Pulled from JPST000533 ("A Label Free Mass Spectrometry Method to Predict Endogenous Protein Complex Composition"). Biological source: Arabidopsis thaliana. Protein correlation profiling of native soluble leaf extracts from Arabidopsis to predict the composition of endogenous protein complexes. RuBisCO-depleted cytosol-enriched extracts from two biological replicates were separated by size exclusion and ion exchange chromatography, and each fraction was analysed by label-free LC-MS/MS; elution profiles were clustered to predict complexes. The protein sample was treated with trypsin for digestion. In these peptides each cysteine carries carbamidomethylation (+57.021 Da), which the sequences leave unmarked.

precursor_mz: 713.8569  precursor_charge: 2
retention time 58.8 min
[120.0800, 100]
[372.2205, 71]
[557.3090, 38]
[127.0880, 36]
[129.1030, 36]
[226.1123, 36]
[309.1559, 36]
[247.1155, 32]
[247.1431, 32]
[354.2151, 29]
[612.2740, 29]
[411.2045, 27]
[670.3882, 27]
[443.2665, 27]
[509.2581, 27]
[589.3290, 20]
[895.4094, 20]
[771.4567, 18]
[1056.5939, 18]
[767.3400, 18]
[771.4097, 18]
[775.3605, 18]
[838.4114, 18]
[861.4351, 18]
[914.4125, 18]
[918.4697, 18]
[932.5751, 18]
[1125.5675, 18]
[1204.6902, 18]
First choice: VFFDM[Oxidation]TIGGAPAGK
Probability: 90%
Modifications: oxidation on M5; Monoisotopic mass: 1425.6962 Da; Explained intensity: 45%; Backbone bonds with an ion: 6 of 13; Neutral mass: 1425.699 Da
Peak identities:
- y4, 372.2205
- y5, 443.2665
- y7, 557.3090
- y8, 670.3882
- y10, 918.4697
- b2, 247.1431
- y1-H2O, 129.1030
- y4-H2O, 354.2151
- Imm-F, 120.0800